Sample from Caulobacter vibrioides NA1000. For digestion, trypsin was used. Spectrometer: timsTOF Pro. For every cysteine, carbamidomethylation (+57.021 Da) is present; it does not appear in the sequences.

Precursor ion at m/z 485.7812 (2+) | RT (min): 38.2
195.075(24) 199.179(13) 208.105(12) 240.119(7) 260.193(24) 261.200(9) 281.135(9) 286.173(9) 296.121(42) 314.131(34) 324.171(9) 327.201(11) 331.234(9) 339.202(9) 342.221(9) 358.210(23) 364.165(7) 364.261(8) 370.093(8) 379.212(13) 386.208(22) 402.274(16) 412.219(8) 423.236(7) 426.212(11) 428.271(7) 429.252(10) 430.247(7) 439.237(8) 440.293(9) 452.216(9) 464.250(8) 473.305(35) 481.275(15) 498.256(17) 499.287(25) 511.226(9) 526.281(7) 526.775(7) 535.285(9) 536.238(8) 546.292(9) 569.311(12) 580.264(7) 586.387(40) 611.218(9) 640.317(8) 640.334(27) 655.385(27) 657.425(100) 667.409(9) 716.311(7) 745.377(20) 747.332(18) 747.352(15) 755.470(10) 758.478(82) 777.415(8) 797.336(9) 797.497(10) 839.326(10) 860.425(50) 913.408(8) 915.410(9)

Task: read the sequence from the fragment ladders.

The 2+ precursor at m/z 485.7812 corresponds to a neutral mass of 969.548 Da.

The y ladder begins at 19.018 (water plus a proton) and is read from the C-terminus:
y2 260.193: +241.175 = a gap consistent with K + L/I
y3 331.234: +71.041 = A
y4 402.274: +71.040 = A
y5 473.305: +71.031 = A
y6 586.387: +113.082 = L/I
y7 657.425: +71.038 = A
y8 758.478: +101.053 = T
Whole peptide (MH+) minus the last y ion: 212.08 = a gap consistent with D + P

b fragments, read from the N-terminus, starting with one proton (1.007):
b? 314.131: +313.124 = a gap (residues unknown)
b? 498.256: +184.125 = a gap consistent with A + L/I
b? 640.334: +142.078 = a gap consistent with A + A
Last b -> MH+ - H2O (whole peptide): 312.21 = a gap consistent with R + R

Sequence with mass gaps: (212.08 Da)TALAAA(241.175 Da). Read L as L or I.

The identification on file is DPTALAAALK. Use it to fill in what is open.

DP weighs 212.080, for the gap of 212.08.
LK weighs 241.179, for the gap of 241.175.
Total: 969.549 Da calculated, 969.548 Da from the precursor.

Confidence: 0.99
Peaks accounted for: 260.193 y2, 331.234 y3, 402.274 y4, 473.305 y5, 586.387 y6, 657.425 y7, 758.478 y8, 428.271 y9^2, 314.131 b3, 498.256 b5, 640.334 b7, 195.075 b2-H2O, 296.121 b3-H2O, 327.201 int ALAA